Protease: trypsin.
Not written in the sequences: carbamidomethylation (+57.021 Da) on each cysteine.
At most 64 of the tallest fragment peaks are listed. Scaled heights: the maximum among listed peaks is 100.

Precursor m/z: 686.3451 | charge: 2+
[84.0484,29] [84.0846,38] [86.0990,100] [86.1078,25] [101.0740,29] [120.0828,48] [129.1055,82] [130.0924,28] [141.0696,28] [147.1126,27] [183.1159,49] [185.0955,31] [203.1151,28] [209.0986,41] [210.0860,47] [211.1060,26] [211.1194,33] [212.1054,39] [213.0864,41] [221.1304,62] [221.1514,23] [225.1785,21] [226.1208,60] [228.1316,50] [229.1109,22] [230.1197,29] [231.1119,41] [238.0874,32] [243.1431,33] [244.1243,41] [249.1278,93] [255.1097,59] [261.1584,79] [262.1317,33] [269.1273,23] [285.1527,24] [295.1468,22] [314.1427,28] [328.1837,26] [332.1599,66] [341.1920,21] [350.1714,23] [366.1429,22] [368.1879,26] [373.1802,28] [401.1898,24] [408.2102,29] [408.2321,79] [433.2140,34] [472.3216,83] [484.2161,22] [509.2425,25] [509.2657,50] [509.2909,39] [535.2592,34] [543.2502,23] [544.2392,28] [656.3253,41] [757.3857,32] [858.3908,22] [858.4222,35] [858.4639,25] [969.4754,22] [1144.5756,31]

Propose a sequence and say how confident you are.
INGTQTTFTFNK
Estimated confidence: high

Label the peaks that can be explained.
{"147.1126": "y1", "261.1584": "y2", "408.2321": "y3", "509.2657": "y4", "757.3857": "y6", "858.4222": "y7", "1144.5756": "y10", "228.1316": "b2", "285.1527": "b3", "243.1431": "y2-H2O", "969.4754": "y8-NH3", "535.2592": "y9-H2O++", "211.1060": "b2-NH3", "368.1879": "b4-H2O", "332.1599": "int. TTF-H2O", "350.1714": "int. TTF", "86.0990": "L/I immonium", "120.0828": "F immonium"}

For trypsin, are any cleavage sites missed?
No.